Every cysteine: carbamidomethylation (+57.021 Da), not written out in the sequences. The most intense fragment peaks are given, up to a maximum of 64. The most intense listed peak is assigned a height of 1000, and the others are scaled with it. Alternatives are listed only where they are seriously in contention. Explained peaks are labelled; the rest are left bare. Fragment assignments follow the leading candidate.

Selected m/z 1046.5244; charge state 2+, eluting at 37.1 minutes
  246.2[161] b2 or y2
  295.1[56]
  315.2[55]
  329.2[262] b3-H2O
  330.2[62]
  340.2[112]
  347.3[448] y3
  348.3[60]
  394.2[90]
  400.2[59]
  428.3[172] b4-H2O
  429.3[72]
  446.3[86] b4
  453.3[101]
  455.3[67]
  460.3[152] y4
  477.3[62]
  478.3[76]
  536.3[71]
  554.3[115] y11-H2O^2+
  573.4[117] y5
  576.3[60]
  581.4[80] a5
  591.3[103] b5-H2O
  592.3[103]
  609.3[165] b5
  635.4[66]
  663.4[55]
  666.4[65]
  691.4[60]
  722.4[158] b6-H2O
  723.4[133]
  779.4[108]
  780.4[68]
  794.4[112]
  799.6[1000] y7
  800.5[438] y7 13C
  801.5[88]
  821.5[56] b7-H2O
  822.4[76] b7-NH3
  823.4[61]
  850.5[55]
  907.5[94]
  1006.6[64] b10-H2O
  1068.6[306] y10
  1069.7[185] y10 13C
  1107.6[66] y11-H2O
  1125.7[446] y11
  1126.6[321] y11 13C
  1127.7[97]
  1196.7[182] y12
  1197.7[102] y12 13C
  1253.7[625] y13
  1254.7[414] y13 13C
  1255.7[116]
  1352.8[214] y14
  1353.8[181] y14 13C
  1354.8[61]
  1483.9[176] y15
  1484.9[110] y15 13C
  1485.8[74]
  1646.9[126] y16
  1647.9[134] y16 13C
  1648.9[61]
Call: MNTVYMVGAGPGDPELITVK
Probability correct: 98%
PTMs: none; Calculated mass: 2091.0380 Da; Mass error: -1.8 ppm; Cleavages seen: 11 of 19; Precursor neutral mass: 2091.034 Da

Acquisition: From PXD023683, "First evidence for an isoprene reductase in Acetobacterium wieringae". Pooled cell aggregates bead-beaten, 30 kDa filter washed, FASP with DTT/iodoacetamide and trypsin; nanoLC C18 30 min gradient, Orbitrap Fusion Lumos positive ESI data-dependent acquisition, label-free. Digest: trypsin. Peptides were fragmented with HCD and the spectra were recorded on Orbitrap Fusion Lumos. Fragment tolerance: 0.5 m/z.